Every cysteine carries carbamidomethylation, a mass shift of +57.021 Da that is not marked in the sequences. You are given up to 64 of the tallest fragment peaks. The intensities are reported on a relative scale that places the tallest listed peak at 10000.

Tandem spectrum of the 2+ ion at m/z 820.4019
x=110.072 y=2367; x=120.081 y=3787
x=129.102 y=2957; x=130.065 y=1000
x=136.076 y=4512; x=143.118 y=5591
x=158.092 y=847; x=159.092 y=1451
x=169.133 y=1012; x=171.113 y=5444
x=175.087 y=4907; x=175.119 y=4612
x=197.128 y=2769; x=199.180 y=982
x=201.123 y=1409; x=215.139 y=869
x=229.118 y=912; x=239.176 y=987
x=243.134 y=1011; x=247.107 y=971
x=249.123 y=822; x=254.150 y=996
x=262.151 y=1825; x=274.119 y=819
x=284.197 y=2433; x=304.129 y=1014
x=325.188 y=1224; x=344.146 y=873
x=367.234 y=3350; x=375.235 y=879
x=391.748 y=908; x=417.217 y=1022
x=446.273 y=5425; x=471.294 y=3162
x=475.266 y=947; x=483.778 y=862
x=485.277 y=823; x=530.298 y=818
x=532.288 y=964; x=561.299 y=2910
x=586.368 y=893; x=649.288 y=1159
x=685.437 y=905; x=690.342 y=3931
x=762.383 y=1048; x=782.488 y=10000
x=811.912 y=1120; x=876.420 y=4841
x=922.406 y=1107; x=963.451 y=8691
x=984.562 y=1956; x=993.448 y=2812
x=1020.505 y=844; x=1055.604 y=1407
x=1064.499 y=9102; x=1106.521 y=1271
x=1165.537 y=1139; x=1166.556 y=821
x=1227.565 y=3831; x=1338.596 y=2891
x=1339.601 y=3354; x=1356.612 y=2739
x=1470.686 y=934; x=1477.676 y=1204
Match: GLLT(fo)YTSWEDALSR 90%
Molecular formula: C73H110N18O25 | Theoretical neutral mass: 1638.7890 Da | Precursor error: +0.2 ppm | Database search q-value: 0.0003 | Taxon: Mus musculus | Residues the ladder does not order: G1-L2
Fragment matches: {"136.08": "Y immonium", "143.12": "a2", "158.09": "y1-NH3", "159.09": "W immonium", "171.11": "b2", "175.12": "y1", "201.12": "internal-LS", "215.14": "internal-LT(fo)-CO", "243.13": "internal-LT(fo)", "262.15": "y2", "274.12": "internal-SW", "284.20": "b3", "375.24": "y3", "446.27": "y4", "561.30": "y5", "690.34": "y6", "876.42": "y7", "963.45": "y8", "1064.50": "y9", "1227.57": "y10", "1338.60": "y11-H2O", "1339.60": "y11-H2O isotope", "1356.61": "y11"}

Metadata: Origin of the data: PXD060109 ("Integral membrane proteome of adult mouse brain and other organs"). The sample was taken from Mus musculus. Conditions of this sample: genotype: wild type; material: heart; extract: integral membrane fraction (carbonate-extracted); time: adult. Protein digestion was performed with trypsin.